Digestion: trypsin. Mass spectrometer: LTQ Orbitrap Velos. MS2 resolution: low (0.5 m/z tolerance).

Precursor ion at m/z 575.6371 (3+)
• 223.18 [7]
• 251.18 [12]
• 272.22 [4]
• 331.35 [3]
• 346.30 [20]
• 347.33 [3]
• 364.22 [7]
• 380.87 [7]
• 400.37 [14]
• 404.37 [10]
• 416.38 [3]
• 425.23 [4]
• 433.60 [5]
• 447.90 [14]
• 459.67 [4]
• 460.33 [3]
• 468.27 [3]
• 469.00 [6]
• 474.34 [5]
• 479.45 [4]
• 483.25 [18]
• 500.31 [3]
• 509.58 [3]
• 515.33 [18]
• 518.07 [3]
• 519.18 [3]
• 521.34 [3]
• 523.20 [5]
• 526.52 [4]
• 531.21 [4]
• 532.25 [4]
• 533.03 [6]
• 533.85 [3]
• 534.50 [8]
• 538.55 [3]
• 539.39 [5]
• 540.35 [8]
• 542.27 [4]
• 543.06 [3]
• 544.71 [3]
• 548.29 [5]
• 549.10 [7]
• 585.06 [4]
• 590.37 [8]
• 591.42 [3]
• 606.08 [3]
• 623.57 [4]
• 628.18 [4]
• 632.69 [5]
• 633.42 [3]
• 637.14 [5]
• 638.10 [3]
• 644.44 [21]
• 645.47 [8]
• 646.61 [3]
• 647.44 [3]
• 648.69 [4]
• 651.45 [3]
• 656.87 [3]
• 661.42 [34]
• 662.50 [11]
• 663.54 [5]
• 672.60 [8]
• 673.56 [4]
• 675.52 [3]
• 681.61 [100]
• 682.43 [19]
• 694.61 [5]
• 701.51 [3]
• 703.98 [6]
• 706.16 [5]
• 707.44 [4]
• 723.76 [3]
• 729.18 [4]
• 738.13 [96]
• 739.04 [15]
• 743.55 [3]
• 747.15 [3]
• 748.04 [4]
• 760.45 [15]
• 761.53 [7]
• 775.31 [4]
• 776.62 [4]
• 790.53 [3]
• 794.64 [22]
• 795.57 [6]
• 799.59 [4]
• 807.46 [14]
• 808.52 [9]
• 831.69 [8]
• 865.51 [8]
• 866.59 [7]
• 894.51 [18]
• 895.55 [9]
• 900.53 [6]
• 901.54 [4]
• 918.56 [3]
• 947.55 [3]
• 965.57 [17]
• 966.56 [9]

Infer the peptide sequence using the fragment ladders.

Neutral mass 1723.889 Da (precursor m/z 575.6371, 3+).

Here is the y series, read from the C-terminus and starting from water plus a proton (19.018):
y2 272.22: +253.20 = a mass that would fit P + R
y3 400.37: +128.15 = K/Q
y4 515.33: +114.96 = D
y5 644.44: +129.11 = E
y6 807.46: +163.02 = Y
y7 894.51: +87.05 = S
y8 965.57: +71.06 = A
From the final y ion to the full peptide (MH+): 759.33 = an unassigned stretch

The b series is read from the N-terminus and starts from a proton (1.007):
b2 251.18: +250.17 = a mass that would fit H + L/I, or S + Y
b3 364.22: +113.04 = L/I
b5 590.37: +226.15 = a mass that would fit E + P, or L/I + L/I
b6 661.42: +71.05 = A
b7 760.45: +99.03 = V
b9 918.56: +158.11 = a mass that would fit A + S, or G + T

So far the sequence reads [250.17 Da]L[226.15 Da]AVASYED(K/Q)[253.20 Da], with masses in place of the unread parts. L = Leu or Ile.

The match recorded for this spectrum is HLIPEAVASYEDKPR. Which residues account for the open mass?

HL accounts for the 250.17 gap (calc. 250.143).
PE accounts for the 226.15 gap (calc. 226.095).
PR accounts for the 253.20 gap (calc. 253.154).
Whole peptide: calculated 1723.889 Da, measured 1723.889.

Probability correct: 99%
Fragment ions:
272.22	y2
400.37	y3
515.33	y4
644.44	y5
807.46	y6
404.37	y6(2+)
894.51	y7
447.90	y7(2+)
965.57	y8
483.25	y8(2+)
681.61	y12(2+)
738.13	y13(2+)
794.64	y14(2+)
251.18	b2
364.22	b3
590.37	b5
661.42	b6
760.45	b7
918.56	b9
346.30	b3-18
223.18	a2
591.42	b5 13C
645.47	y5 13C
662.50	b6 13C
761.53	b7 13C
808.52	y6 13C
895.55	y7 13C
966.56	y8 13C